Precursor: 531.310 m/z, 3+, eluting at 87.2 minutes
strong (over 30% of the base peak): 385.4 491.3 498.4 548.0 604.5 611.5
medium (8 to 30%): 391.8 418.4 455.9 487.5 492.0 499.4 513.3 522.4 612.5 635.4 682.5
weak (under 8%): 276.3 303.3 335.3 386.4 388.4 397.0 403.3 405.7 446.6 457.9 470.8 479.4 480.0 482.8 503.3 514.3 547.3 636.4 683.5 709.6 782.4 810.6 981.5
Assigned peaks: {"y3 +PIR": 385.4, "y4 +L": 498.4, "y5 +L": 611.5, "y6 +A": 682.5, "y7 +Q": 810.6, "y7²⁺": 405.7, "y8²⁺ +F": 479.4, "b3 +(tmtpro)-NSE": 635.4, "b4 +F": 782.4, "b4²⁺": 391.8, "b5²⁺ +Q": 455.9, "b6 +A": 981.5, "b6²⁺": 491.3, "b7²⁺ +L": 548.0, "b8²⁺ +L": 604.5, "b10²⁺ +PI": 709.6, "y3+i": 386.4, "y4+i": 499.4, "y5+i": 612.5, "b3+i": 636.4, "y6+i": 683.5}
First choice: (tmtpro)-NSEFQALLPIR
Confidence: 0.99
Formula: C66[13C]7H119N17[15N]2O20 | Monoisotopic mass: 1590.9054 Da | Intensity explained: 80% | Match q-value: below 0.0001 | Residues the ladder does not order: N1-E3, P9-I10

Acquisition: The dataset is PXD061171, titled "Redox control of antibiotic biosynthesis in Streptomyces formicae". Taxon: Streptomyces formicae. Recorded for this sample: material: whole-cell biomass; medium: SFM agar; time: 5 days growth. The protease here was trypsin. Recorded with CID fragmentation (instrument: Orbitrap Eclipse). Fragments were measured at unit resolution, so match them within 0.5 m/z.